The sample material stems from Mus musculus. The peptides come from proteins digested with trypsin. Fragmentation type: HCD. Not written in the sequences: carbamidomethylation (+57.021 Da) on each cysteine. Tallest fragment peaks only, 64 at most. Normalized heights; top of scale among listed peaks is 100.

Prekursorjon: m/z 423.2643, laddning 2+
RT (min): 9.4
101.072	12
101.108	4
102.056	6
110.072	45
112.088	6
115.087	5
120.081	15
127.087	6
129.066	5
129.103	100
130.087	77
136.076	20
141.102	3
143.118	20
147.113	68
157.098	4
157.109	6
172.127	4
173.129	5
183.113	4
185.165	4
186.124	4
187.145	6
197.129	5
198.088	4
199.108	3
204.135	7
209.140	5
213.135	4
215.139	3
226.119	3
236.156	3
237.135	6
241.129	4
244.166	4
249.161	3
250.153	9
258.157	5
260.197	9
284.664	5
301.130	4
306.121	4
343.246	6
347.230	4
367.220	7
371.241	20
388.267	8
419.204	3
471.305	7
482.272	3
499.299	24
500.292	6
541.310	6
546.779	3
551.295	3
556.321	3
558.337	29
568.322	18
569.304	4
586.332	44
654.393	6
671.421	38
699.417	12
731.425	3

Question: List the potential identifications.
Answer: RTIQSLK (confidence 0.99)

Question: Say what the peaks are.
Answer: imm. Q = 101.072, imm. K = 101.108, imm. R-NH3 = 112.088, y1-H2O = 129.103, y1-NH3 = 130.087, y1 = 147.113, int(TI-CO) = 187.145, int(TI-H2O) = 197.129, int(TI) = 215.139, b2-NH3 = 241.129, b4++ = 250.153, b2 = 258.157, y2 = 260.197, b5-H2O++ = 284.664, a3 = 343.246, y3 = 347.230, b3 = 371.241, a4 = 471.305, b4-NH3 = 482.272, b4 = 499.299, a5 = 558.337, b5-H2O = 568.322, b5-NH3 = 569.304, b5 = 586.332, a6 = 671.421, b6 = 699.417

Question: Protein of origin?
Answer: OTU domain-containing protein 4 (Otud4, B2RRE7), residues 977 to 983.